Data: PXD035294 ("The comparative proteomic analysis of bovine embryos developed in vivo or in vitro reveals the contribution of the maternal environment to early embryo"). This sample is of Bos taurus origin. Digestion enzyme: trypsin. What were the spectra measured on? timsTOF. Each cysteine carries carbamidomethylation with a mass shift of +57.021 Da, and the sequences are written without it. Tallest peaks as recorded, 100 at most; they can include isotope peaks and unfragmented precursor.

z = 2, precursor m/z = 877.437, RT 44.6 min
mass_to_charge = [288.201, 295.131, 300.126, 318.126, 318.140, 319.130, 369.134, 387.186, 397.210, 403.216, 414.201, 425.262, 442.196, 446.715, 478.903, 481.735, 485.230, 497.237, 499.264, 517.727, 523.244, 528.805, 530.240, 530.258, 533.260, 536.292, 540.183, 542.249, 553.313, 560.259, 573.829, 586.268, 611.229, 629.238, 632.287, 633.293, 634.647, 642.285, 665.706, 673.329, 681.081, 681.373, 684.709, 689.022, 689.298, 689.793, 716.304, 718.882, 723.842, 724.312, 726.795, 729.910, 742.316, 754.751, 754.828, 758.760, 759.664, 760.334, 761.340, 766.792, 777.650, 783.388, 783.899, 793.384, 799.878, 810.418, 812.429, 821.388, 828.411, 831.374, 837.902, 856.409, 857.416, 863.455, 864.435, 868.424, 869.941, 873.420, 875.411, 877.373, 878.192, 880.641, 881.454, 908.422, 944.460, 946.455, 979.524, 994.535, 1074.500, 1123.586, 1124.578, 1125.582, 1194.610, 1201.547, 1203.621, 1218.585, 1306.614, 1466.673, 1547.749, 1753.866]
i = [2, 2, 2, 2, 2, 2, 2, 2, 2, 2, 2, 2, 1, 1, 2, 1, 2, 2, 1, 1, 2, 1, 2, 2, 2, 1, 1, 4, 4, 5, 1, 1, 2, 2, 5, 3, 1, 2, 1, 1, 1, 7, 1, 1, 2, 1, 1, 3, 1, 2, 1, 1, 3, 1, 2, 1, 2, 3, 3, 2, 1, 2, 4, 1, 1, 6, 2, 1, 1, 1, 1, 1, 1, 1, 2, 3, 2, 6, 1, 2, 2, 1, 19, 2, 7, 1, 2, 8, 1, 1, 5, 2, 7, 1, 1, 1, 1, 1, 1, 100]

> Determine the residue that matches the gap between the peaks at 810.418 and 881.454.
The gap amounts to 71.036; the matching residue is alanine (A) at residue mass 71.037.

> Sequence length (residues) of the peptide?
It has 15 residues.

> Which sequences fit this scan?
TSELEAELAEQQHLR
ID confidence: very high, 99%

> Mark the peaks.
y2 288.201, b3 318.126, y3 425.262, y4-NH3 536.292, b5-H2O 542.249, y4 553.313, b5 560.259, y5 681.373, y12²⁺ 718.882, b7-H2O 742.316, b7 760.334, b7 iso1 761.340, y13²⁺ 783.388, y6-NH3 793.384, y6 810.418, y7-H2O 863.455, y7-NH3 864.435, parent-H2O²⁺ 868.424, b8 873.420, y7 881.454, b9 944.460, y8 994.535, y9 1123.586, y10 1194.610, b11 1201.547, y11-NH3 1306.614, b13 1466.673, y13-H2O 1547.749, parent 1753.866

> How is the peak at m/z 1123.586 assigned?
Identity of m/z 1123.586: y9 - the last 9 residues (ELAEQQHLR), charge 1+.

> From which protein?
Huntingtin-interacting protein 1 (HIP1, F1MWF0), residues 410 to 424.

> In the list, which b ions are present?
b3, b5, b7, b8, b9, b11 and b13.

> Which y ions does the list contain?
y2, y3, y4, y5, y6, y7, y8, y9, y10, y12 and y13.